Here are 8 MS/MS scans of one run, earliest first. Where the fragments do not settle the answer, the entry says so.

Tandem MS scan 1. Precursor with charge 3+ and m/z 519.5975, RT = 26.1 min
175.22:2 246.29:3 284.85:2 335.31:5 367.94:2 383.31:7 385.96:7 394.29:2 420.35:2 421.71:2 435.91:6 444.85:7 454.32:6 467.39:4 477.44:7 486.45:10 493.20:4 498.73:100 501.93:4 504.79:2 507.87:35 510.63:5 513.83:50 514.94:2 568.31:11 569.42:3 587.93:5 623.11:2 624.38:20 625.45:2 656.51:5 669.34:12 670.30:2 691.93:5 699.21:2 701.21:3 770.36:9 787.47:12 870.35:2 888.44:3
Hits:
#1 (tmtpro)-N(deam)GFYTTNAHAR	0.99
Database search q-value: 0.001 | Source protein: N-acetylgalactosamine-6-sulfatase (GALNS, P34059) | Taxon: Homo sapiens | Measured neutral mass: 1555.771 Da
Matched peaks: {"y1": 175.22, "y2": 246.29, "y6^2": 335.31, "y3": 383.31, "y7^2": 385.96, "b1": 420.35, "b5-H2O^2": 435.91, "b5^2": 444.85, "y4": 454.32, "y8^2": 467.39, "b2": 477.44, "b6-H2O^2": 486.45, "parent-H2O^3": 513.83, "y5": 568.31, "b8^2": 587.93, "b3": 624.38, "b3 isotope": 625.45, "b9^2": 656.51, "y6": 669.34, "y6 isotope": 670.30, "b10^2": 691.93, "y7": 770.36, "b4": 787.47, "b5": 888.44}

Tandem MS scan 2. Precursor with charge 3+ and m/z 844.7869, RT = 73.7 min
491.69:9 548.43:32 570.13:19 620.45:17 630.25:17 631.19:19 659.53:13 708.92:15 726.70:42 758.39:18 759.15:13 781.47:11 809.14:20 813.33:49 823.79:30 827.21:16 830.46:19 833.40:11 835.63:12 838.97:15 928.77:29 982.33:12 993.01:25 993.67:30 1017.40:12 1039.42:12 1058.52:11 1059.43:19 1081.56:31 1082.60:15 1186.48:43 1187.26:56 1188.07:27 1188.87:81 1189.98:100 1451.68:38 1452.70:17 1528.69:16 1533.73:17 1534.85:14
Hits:
#1 (tmtpro)-TITYQAVPSEVPNEEPK(tmtpro) with a sodium ion in place of a proton (+21.982 Da) (unlocalised)	0.40
Measured neutral mass: 2531.339 Da
Matched peaks: {"y2": 548.43, "b3": 620.45, "y3-H2O": 659.53, "b10^2": 708.92, "y10^2": 726.70, "b11^2": 758.39, "parent-H2O^3": 838.97, "b14^2": 928.77, "b6": 982.33, "b15^2": 993.01, "y6": 1017.40, "b7": 1081.56, "b7 isotope": 1082.60, "y10": 1451.68, "y10 isotope": 1452.70, "y11-NH3": 1533.73, "y11-NH3 isotope": 1534.85}

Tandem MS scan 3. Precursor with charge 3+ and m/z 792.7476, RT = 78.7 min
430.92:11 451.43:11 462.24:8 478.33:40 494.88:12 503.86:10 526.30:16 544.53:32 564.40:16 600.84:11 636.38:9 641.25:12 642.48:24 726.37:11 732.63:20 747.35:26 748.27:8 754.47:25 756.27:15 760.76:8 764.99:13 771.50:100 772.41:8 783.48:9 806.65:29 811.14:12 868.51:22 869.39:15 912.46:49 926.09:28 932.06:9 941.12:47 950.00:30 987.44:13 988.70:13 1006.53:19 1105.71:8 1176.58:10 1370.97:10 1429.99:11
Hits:
#1 (tmtpro)-ALNQEQVIAVHIDN(deam)GFM(ox)R	0.90
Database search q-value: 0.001 | Source protein: GMP synthase [glutamine-hydrolyzing] (GMPS, P49915) | Taxon: Homo sapiens | Measured neutral mass: 2375.221 Da
Matched peaks: {"y11^3 or b5^2": 430.92, "y8^2": 503.86, "y4": 526.30, "b7^2 or y9-H2O^2": 544.53, "b9^2 or y11-H2O^2": 636.38, "y5": 641.25, "b11^2": 754.47, "y6": 756.27, "b12^2": 811.14, "b13^2": 868.51, "b14^2": 926.09, "b6": 988.70, "y8": 1006.53, "y9": 1105.71, "y10": 1176.58, "b10": 1370.97}

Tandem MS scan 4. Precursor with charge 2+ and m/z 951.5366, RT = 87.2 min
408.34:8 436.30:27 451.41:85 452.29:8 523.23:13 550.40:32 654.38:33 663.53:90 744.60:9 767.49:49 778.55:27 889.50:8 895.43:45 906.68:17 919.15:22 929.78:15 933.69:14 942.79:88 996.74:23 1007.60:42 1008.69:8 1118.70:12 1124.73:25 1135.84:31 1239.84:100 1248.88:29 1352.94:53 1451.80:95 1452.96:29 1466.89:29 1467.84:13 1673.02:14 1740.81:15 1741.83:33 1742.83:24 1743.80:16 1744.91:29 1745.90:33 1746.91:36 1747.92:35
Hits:
#1 (tmtpro)-MSMLQTQDLVK(tmtpro)	0.99
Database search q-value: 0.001 | Source protein: Delta(3,5)-Delta(2,4)-dienoyl-CoA isomerase, mitochondrial (ECH1, Q13011) | Taxon: Homo sapiens | Measured neutral mass: 1901.059 Da | Peptide ends: one end was not made by the enzyme
Matched peaks: {"a1": 408.34, "b1": 436.30, "y1": 451.41, "y1 isotope": 452.29, "b2": 523.23, "y2": 550.40, "b3": 654.38, "y3": 663.53, "b4": 767.49, "y4": 778.55, "y5-NH3": 889.50, "b5": 895.43, "y5": 906.68, "parent-H2O^2": 942.79, "b6": 996.74, "y6": 1007.60, "y6 isotope": 1008.69, "y7-NH3": 1118.70, "b7": 1124.73, "y7": 1135.84, "b8": 1239.84, "y8": 1248.88, "b9": 1352.94, "b10": 1451.80, "b10 isotope": 1452.96, "y10": 1466.89, "y10 isotope": 1467.84}

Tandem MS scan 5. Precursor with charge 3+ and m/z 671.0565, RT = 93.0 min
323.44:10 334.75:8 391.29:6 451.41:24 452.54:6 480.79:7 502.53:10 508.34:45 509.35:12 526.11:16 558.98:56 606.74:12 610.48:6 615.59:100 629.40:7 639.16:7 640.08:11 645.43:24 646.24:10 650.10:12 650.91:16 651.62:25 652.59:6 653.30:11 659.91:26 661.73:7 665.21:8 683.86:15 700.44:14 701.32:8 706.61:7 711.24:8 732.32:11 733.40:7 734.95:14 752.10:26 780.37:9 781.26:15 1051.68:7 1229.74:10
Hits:
#1 (tmtpro)-TSGPLNEILIC(cam)GK(tmtpro) at M+1	0.85
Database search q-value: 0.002 | Source protein: PHD finger protein 19 (PHF19, Q5T6S3) | Taxon: Homo sapiens | Measured neutral mass: 2010.148 Da (M+1 peak)
Matched peaks: {"y3^2": 334.75, "y4^2": 391.29, "y1": 451.41, "y1 isotope": 452.54, "b7^2": 502.53, "y2": 508.34, "y2 isotope": 509.35, "b8^2": 558.98, "b9^2": 615.59, "b4-H2O": 629.40, "b11^2": 752.10, "b12^2": 780.37, "y4": 781.26, "b9": 1229.74}

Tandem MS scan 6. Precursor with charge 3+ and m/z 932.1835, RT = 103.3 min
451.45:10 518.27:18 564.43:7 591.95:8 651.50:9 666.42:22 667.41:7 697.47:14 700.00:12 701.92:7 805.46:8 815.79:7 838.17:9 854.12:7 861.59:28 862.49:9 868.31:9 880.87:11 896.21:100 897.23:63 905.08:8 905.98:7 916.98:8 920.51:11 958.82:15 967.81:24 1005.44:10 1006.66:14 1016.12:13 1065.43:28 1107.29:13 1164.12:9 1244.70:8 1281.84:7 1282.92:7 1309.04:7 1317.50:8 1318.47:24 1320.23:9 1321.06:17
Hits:
#1 (tmtpro)-FIQENVFVAANHN(deam)GSPLSIK(tmtpro)	0.65
#2 (tmtpro)-FIQENVFVAAN(deam)HNGSPLSIK(tmtpro)	0.10
Localization is not certain.
Measured neutral mass: 2793.529 Da
Matched peaks, assuming the first: {"y1": 451.45, "y2": 564.43, "y3": 651.50, "b4-NH3": 805.46, "b12^2": 838.17, "y5": 861.59, "y5 isotope": 862.49, "y14^2": 880.87, "b15^2": 967.81, "y7": 1005.44, "b16^2": 1016.12, "b8": 1281.84}

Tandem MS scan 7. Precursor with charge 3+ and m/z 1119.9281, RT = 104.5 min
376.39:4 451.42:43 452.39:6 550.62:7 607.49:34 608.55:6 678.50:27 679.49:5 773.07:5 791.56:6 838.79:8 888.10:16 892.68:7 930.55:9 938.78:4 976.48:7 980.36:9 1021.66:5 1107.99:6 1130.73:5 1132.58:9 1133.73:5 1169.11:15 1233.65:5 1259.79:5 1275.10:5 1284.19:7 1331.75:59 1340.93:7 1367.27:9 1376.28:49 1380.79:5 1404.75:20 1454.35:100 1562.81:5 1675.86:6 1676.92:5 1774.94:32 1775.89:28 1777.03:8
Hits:
#1 (tmtpro)-APQVTESIESSELVTTC(cam)Q(deam)AETLAGVK(tmtpro)	0.70
Measured neutral mass: 3356.762 Da
Matched peaks: {"b1": 376.39, "y1": 451.42, "y1 isotope": 452.39, "y2": 550.62, "y3": 607.49, "y3 isotope": 608.55, "y4": 678.50, "y4 isotope": 679.49, "y5": 791.56, "b13^2": 838.79, "b14^2": 888.10, "y6": 892.68, "b6": 930.55, "b15^2": 938.78, "b16-H2O^2": 980.36, "y7": 1021.66, "b8": 1130.73, "b19^2": 1169.11, "b20^2": 1233.65, "b9": 1259.79, "b21-H2O^2": 1275.10, "b21^2": 1284.19, "b22-H2O^2": 1331.75, "b22^2": 1340.93, "b23-H2O^2": 1367.27, "b23^2": 1376.28, "b24^2": 1404.75, "b25^2": 1454.35, "b12": 1562.81, "b13": 1675.86, "b13 isotope": 1676.92, "b14": 1774.94, "b14 isotope": 1775.89}

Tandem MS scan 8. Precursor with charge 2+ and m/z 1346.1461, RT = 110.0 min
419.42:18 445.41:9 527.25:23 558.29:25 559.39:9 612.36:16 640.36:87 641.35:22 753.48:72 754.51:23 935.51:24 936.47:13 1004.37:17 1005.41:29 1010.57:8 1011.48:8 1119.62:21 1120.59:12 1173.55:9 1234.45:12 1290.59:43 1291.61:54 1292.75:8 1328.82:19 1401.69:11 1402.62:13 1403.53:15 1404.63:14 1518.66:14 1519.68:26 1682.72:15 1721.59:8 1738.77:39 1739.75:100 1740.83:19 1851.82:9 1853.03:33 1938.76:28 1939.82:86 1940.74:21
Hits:
#1 (tmtpro)-AC(triox)LISLGYDIGNDPQGEAEFAR	0.85
Source protein: Alpha-actinin-1 (ACTN1, P12814) | Taxon: Homo sapiens | Measured neutral mass: 2690.278 Da
Matched peaks: {"b2": 527.25, "a3": 612.36, "b3": 640.36, "b3 isotope": 641.35, "b4": 753.48, "b4 isotope": 754.51, "b6-H2O": 935.51, "b6-H2O isotope": 936.47, "y9": 1004.37, "b7": 1010.57, "y10": 1119.62, "y10 isotope": 1120.59, "b8": 1173.55, "y12": 1290.59, "b10": 1401.69, "y13": 1403.53, "y13 isotope": 1404.63, "y14": 1518.66, "y16": 1738.77, "y17": 1851.82, "y18": 1938.76}

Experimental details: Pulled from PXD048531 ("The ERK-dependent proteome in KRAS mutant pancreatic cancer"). The sample comes from Homo sapiens. Urea lysis, reduction/alkylation, LysC/trypsin digestion, TMTpro 16-plex labelling, high-pH RP fractionation (24 proteome fractions; Fe-NTA then TiO2 phosphoenrichment), nanoLC C18 120 min on Orbitrap Fusion Lumos, SPS-MS3 for proteome, HCD MS2 for phosphoproteome. Proteins were proteolysed with trypsin. The spectra come from Orbitrap Fusion Lumos, and fragmentation was by CID. Fragment masses are of low resolution, good to about 0.5 m/z.